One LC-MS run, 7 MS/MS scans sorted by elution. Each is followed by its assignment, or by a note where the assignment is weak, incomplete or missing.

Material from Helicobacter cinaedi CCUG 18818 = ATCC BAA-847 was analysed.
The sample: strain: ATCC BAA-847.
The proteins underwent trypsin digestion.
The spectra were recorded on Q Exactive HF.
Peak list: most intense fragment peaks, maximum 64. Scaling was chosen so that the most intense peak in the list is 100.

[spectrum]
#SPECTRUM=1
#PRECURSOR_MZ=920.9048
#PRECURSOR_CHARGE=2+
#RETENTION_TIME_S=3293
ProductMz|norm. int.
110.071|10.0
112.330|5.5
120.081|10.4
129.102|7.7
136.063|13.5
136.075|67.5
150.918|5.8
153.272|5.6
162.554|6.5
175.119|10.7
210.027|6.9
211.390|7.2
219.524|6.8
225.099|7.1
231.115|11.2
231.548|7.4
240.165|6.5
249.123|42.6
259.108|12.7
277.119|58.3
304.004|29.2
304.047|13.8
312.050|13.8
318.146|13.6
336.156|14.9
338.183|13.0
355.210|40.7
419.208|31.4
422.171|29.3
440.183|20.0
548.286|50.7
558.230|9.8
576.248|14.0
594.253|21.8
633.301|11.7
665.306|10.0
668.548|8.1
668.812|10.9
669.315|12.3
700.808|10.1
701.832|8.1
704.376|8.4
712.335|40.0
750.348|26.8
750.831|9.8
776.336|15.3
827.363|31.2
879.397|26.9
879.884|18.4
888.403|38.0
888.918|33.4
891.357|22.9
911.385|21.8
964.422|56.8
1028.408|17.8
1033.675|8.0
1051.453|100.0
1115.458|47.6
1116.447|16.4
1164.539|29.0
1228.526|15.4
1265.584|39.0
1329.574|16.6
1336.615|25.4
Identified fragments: 175.119 = y1 +R | 419.208 = y3 +PM[+15.9949] | 776.336 = y6 +NNE | 891.357 = y7 +D | 1028.408 = y8 +H | 1115.458 = y9 +S | 558.230 = y9²⁺ | 1228.526 = y10 +L | 1329.574 = y11 +T | 665.306 = y11²⁺ | 700.808 = y12²⁺ +A | 277.119 = b2 +EF | 440.183 = b3 +Y | 355.210 = y3-CH4SO | 712.335 = y6-CH4SO | 827.363 = y7-CH4SO | 964.422 = y8-CH4SO | 1051.453 = y9-CH4SO | 1164.539 = y10-CH4SO | 1265.584 = y11-CH4SO | 633.301 = y11-CH4SO²⁺ | 668.812 = y12-CH4SO²⁺ | 259.108 = b2-H2O | 422.171 = b3-H2O | 594.253 = b5-H2O | 750.831 = b13-H2O²⁺ | 249.123 = a2 | 888.403 = prec-CH4SO²⁺ | 911.385 = prec-H2O²⁺ | 318.146 = YAT-H2O internal | 336.156 = YAT internal | 338.183 = LSH internal | 110.071 = imm(H) | 120.081 = imm(F) | 136.075 = imm(Y) | 669.315 = y12-CH4SO²⁺ 13C
Top candidate: EFYATLSHDNNEPM[+15.9949]R as its M+1 isotope, probability 99%
Modifications: oxidation on M14
Formula: C78H114N22O28S
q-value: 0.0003
Observed mass: 1839.795 Da (M+1 peak)

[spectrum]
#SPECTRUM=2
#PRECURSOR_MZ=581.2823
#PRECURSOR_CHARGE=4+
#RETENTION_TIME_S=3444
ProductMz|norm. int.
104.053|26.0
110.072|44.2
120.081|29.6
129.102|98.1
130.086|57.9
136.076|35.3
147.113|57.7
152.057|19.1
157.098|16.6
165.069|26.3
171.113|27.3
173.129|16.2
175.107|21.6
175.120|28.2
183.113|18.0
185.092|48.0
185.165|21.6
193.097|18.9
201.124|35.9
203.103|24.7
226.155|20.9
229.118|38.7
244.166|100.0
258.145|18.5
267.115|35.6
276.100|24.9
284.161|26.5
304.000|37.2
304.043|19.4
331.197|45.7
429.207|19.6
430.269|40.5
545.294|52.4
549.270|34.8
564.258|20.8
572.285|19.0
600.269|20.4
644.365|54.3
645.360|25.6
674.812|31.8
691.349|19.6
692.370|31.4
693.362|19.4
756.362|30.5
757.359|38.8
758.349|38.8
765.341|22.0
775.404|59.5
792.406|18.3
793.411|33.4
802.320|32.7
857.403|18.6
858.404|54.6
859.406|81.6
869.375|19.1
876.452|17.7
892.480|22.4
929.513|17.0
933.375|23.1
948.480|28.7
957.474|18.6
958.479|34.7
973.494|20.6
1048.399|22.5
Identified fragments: 147.113 = y1 +K | 244.166 = y2 +P | 331.197 = y3 +S | 430.269 = y4 +V | 545.294 = y5 +D | 644.365 = y6 +V | 775.404 = y7 +M | 876.452 = y8 +T | 973.494 = y9 +P | 276.100 = b2 +M[+15.9949]Q | 674.812 = b11²⁺ | 129.102 = y1-H2O | 130.086 = y1-NH3 | 226.155 = y2-H2O | 157.098 = y3-H2O²⁺ | 765.341 = b13-NH3²⁺ | 284.161 = VSP internal | 104.053 = imm(M) | 110.072 = imm(H)
Top candidate: M[+15.9949]QLTHLNEHNNPTMVDVSPK as its M+1 isotope, probability 99%
Modifications: oxidation on M1
Formula: C97H157N29O33S2
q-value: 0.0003
Observed mass: 2321.100 Da (M+1 peak)

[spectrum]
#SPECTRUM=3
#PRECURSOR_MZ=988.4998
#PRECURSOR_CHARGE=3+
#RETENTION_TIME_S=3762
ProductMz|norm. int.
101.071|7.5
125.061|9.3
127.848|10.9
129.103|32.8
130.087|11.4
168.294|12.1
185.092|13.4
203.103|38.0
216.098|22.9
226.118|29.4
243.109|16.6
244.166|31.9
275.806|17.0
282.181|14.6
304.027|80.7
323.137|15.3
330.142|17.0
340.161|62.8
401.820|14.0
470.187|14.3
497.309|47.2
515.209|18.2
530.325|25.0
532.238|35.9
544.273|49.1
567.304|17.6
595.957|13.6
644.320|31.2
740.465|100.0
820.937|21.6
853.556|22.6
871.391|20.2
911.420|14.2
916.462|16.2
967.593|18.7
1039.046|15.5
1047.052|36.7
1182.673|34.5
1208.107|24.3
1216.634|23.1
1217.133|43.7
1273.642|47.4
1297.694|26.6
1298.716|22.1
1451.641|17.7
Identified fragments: 244.166 = y2 +PK | 530.325 = y5 +ASK | 740.465 = y7 +PL | 853.556 = y8 +L | 967.593 = y9 +N | 1182.673 = y11 +SQ | 1297.694 = y12 +N[+0.9840] | 820.937 = y15²⁺ +NTQ | 1047.052 = y19²⁺ | 1216.634 = y22²⁺ +PQN | 1273.642 = y23²⁺ +N | 203.103 = b2 +TT | 532.238 = b5 +SQN | 871.391 = b8 +PQN | 129.103 = y1-H2O | 130.087 = y1-NH3 | 1208.107 = y22-NH3²⁺ | 185.092 = b2-H2O | 515.209 = b5-NH3 | 216.098 = SQ internal | 226.118 = PQ internal | 243.109 = QN internal | 282.181 = PLA internal | 330.142 = SQN internal | 340.161 = QNP internal | 497.309 = PLASK internal | 101.071 = imm(Q) | 1217.133 = y22²⁺ 13C
Top candidate: TTSQNPQNPQNLNTQN[+0.9840]SQNLPLASKPK, probability 75%; or TTSQNPQNPQNLN[+0.9840]TQNSQNLPLASKPK, probability 10%; or none of these, probability 15%
Same sequence; the site is what is uncertain.
Observed mass: 2962.478 Da

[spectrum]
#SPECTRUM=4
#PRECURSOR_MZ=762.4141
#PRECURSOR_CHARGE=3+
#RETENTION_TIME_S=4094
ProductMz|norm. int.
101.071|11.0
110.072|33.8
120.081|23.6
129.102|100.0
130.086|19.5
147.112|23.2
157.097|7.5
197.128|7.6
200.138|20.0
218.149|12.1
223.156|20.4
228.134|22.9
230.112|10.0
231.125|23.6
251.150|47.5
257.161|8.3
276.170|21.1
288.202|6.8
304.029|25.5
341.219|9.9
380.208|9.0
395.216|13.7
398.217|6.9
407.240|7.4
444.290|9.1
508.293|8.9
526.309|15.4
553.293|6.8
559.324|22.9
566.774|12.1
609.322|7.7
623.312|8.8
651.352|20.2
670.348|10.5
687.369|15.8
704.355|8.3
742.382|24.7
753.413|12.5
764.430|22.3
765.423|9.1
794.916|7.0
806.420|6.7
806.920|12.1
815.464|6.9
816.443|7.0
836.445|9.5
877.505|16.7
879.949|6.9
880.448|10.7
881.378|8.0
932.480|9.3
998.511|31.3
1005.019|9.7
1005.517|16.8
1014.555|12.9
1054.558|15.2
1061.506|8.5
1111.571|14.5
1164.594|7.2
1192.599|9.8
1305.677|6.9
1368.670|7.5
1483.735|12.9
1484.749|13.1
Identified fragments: 147.112 = y1 +K | 651.352 = y5 | 764.430 = y6 +I | 877.505 = y7 +I | 1014.555 = y8 +H | 1483.735 = y12 | 742.382 = y12²⁺ | 806.420 = y13²⁺ +K | 879.949 = y14²⁺ +F | 1005.019 = y16²⁺ +HL | 670.348 = y16³⁺ | 276.170 = b2 +FK | 526.309 = b4 +HL | 704.355 = b11²⁺ | 1005.517 = b16²⁺ | 129.102 = y1-H2O | 130.086 = y1-NH3 | 1368.670 = y11-H2O | 395.216 = b3-H2O | 508.293 = b4-H2O | 398.217 = HLF internal | 101.071 = imm(Q) | 110.072 = imm(H) | 120.081 = imm(F) | 806.920 = y13²⁺ 13C | 880.448 = y14²⁺ 13C | 1484.749 = y12 13C
Top candidate: FKHLFKPENEHIITQFQK as its M+1 isotope, probability 99%
Modifications: none
Formula: C108H162N28O27
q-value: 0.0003
Observed mass: 2284.220 Da (M+1 peak)

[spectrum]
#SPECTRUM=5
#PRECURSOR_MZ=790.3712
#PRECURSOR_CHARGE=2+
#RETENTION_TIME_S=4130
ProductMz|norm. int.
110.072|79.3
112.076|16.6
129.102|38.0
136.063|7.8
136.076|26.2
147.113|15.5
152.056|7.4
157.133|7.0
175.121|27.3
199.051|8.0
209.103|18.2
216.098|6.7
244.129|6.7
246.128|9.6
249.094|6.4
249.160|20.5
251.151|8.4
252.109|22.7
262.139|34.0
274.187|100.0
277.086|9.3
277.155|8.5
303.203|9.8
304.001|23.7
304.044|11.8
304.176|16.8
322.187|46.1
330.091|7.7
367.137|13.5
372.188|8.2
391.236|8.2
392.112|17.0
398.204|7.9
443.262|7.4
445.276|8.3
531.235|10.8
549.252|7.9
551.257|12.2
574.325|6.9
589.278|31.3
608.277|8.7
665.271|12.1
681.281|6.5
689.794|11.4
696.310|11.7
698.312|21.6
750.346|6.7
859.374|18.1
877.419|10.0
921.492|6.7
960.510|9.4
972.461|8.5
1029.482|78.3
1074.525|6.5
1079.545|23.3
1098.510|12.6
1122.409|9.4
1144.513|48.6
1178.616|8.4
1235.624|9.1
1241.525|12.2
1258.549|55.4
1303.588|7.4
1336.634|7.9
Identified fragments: 175.121 = y1 +R | 274.187 = y2 +V | 549.252 = y4 +C[+57.0215]D | 696.310 = y5 +F | 859.374 = y6 +Y | 972.461 = y7 +I | 1029.482 = y8 +G | 1144.513 = y9 +N[+0.9840] | 1258.549 = y10 +N | 698.312 = y11²⁺ +H | 322.187 = b3 +LAH | 551.257 = b5 +NN[+0.9840] | 608.277 = b6 +G | 372.188 = y3-NH3 | 531.235 = y4-H2O | 1241.525 = y10-NH3 | 689.794 = y11-NH3²⁺ | 304.176 = b3-H2O | 157.133 = a2 | 209.103 = AH internal | 249.160 = IY-CO internal | 252.109 = HN internal | 277.155 = IY internal | 367.137 = HNN[+0.9840] internal | 110.072 = imm(H) | 136.076 = imm(Y)
Top candidate: LAHNN[+0.9840]GIYFC[+57.0215]DVR, probability 99%
Modifications: deamidation on N5 and carbamidomethylation on C10
Formula: C69H102N20O21S
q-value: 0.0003
Observed mass: 1578.728 Da

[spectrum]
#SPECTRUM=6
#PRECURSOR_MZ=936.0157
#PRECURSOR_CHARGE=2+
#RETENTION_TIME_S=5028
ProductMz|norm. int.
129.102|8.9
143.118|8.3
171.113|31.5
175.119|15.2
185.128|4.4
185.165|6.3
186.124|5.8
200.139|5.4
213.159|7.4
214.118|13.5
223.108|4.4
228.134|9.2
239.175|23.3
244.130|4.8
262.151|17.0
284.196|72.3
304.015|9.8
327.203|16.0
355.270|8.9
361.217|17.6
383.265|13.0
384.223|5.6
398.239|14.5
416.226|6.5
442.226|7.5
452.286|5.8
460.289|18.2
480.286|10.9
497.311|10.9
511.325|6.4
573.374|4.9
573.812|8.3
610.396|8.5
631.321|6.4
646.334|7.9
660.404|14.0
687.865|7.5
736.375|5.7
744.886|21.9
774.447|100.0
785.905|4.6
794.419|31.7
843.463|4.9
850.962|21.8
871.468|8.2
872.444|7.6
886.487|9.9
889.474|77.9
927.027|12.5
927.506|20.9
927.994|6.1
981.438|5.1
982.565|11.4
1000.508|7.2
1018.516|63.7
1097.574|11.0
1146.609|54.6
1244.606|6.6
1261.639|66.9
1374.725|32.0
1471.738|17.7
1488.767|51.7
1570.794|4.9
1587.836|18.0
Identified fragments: 175.119 = y1 +R | 262.151 = y2 +S | 361.217 = y3 +V | 460.289 = y4 +V | 573.374 = y5 +I | 660.404 = y6 +S | 774.447 = y7 +N | 889.474 = y8 +N[+0.9840] | 1018.516 = y9 +E | 1146.609 = y10 +K | 573.812 = y10²⁺ | 1261.639 = y11 +D | 631.321 = y11²⁺ | 1374.725 = y12 +L | 687.865 = y12²⁺ | 1488.767 = y13 +N | 744.886 = y13²⁺ | 1587.836 = y14 +V | 794.419 = y14²⁺ | 850.962 = y15²⁺ +I | 886.487 = y16²⁺ +A | 171.113 = b2 +VA | 284.196 = b3 +I | 383.265 = b4 +V | 497.311 = b5 +N | 610.396 = b6 +L | 982.565 = b9 +DKE | 1097.574 = b10 +N[+0.9840] | 871.468 = y8-H2O | 872.444 = y8-NH3 | 1000.508 = y9-H2O | 1244.606 = y11-NH3 | 1471.738 = y13-NH3 | 736.375 = y13-NH3²⁺ | 1570.794 = y14-NH3 | 785.905 = y14-NH3²⁺ | 480.286 = b5-NH3 | 143.118 = a2 | 355.270 = a4 | 927.506 = prec-NH3²⁺ | 185.128 = AI internal | 185.165 = IV-CO internal | 186.124 = VN-CO internal | 200.139 = NL-CO internal | 213.159 = IV internal | 214.118 = VN internal | 228.134 = NL internal | 244.130 = DK internal | 327.203 = IVN internal | 398.239 = AIVN internal | 442.226 = VNLD internal
Top candidate: VAIVNLDKEN[+0.9840]NSIVVSR, probability 98%
Modifications: deamidation on N10
Formula: C80H139N23O28
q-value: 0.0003
Observed mass: 1870.017 Da

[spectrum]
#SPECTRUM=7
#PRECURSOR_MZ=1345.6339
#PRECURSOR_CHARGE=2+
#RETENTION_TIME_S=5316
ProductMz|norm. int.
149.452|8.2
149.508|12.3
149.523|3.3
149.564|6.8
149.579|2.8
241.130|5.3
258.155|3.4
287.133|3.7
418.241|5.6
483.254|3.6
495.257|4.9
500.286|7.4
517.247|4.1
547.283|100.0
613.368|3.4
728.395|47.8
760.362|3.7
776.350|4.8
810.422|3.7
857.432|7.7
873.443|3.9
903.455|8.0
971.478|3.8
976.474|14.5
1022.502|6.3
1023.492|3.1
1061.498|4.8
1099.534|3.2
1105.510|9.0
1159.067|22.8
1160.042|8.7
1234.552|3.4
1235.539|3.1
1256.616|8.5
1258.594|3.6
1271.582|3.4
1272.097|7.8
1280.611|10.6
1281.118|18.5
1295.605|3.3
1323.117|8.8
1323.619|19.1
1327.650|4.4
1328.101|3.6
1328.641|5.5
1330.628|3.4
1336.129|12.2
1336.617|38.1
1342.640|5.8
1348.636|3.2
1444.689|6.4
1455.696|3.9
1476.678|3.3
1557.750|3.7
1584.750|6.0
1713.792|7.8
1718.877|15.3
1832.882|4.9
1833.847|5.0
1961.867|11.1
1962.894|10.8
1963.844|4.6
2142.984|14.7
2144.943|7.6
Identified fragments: 547.283 = y5 | 776.350 = y7 +ND | 976.474 = y9 +SI | 1105.510 = y10 +E | 1234.552 = y11 +E | 1476.678 = y13 +EL | 1961.867 = y17 | 258.155 = b2 +TR | 500.286 = b4 +LE | 613.368 = b5 +L | 728.395 = b6 +D | 857.432 = b7 +E | 971.478 = b8 +N | 1099.534 = b9 +Q | 1342.640 = b11 +NE | 1455.696 = b12 +L | 1584.750 = b13 +E | 1713.792 = b14 +E | 2142.984 = b18 | 287.133 = y2-NH3 | 1330.628 = y12-NH3 | 241.130 = b2-NH3 | 483.254 = b4-NH3 | 1336.129 = prec-H2O²⁺ | 1336.617 = prec-NH3²⁺
Top candidate: TRLELDENQNELEESINDGSVRE as its M+1 isotope, probability 99%
Modifications: none
Formula: C108H177N33O47
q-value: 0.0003
Observed mass: 2689.253 Da (M+1 peak)